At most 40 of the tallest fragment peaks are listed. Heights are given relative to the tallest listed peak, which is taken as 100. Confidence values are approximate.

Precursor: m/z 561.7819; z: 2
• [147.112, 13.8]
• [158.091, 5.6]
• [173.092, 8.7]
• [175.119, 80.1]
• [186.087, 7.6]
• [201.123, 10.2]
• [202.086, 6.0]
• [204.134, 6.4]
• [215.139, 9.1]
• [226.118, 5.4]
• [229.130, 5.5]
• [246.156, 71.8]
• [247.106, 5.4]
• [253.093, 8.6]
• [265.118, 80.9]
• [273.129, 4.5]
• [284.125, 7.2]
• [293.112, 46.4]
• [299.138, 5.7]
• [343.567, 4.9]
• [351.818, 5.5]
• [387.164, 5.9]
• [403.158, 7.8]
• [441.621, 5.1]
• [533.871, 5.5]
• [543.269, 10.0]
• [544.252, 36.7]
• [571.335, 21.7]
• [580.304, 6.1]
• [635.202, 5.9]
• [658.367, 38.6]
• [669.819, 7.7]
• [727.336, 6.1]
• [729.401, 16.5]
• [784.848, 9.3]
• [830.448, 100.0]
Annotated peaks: {"y1-NH3": 158.09, "internal TA": 173.09, "y1": 175.12, "a2": 265.12, "b2": 293.11, "y4": 571.34, "y5": 658.37, "y6": 729.40, "y7": 830.45}
Top hit: YETASPLWR - very strong
Theoretical neutral mass: 1121.5506 Da | Matched intensity: 58% | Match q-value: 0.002 | Source protein: MMS19 nucleotide excision repair protein (mms-19, O76384) | Protein's organism: Caenorhabditis elegans | Stretches of unproven order: Y1-E2, P6-W8

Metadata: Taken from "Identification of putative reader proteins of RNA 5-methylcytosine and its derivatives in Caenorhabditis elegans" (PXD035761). Organism(s): Caenorhabditis elegans. RNA pulldown study to find proteins that read 5-methylcytosine (m5C) and its oxidised derivatives (hm5C, hm5Cm, f5C) in C. elegans. Biotinylated RNA baits carrying modified cytosines in single-strand, double-strand and loop contexts were incubated with whole-worm lysates from gravid adults, with beads-only and unmodified-C baits as controls, in biological triplicate. Recorded for this sample: material: whole worm lysate, RNA bait pulldown; time: gravid adult; medium: NGM plates with E. coli HB101. Cleavage enzyme: trypsin. Data acquired on Q Exactive. Multiply charged fragments may be listed at their singly charged m/z, since the data were charge-deconvoluted.